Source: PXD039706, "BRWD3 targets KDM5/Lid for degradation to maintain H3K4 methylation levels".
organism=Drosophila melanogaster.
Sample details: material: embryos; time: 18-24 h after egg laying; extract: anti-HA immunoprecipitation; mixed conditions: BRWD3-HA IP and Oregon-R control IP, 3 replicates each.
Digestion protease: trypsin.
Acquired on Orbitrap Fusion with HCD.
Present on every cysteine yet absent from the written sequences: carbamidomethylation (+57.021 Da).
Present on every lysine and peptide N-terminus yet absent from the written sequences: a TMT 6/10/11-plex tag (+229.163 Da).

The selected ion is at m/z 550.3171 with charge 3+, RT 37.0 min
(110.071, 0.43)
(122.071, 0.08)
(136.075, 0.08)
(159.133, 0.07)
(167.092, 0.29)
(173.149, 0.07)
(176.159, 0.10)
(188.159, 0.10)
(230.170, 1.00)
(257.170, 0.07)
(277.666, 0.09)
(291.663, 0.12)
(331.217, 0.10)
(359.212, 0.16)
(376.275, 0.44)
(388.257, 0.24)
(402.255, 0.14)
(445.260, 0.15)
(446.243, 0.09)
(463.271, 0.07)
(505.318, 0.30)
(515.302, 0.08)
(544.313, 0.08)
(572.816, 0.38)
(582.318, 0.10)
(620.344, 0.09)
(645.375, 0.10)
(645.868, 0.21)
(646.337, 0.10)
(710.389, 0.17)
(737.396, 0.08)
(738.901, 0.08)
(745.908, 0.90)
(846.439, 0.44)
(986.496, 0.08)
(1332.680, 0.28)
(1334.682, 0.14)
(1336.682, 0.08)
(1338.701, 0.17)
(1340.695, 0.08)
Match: ESKPEDEK (99%)
Mods: only the fixed ones
Chemical formula: C63[13C]12H124N13[15N]3O24
Calculated mass: 1647.9288 Da
Precursor error: +0.4 ppm
Share of listed intensity explained: 45%
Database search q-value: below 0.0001
From protein: Tenectin isoform 1 (tnc, D0UGE6)
Measured neutral mass: 1647.929 Da
Peak assignments:
m/z 230.170: intact tag
m/z 331.217: a1
m/z 359.212: b1
m/z 376.275: y1
m/z 402.255: b3 2+
m/z 446.243: b2
m/z 505.318: y2
m/z 515.302: b5 2+
m/z 544.313: precursor-H2O 3+
m/z 572.816: b6 2+
m/z 620.344: y3
m/z 645.868: y7 2+
m/z 846.439: y5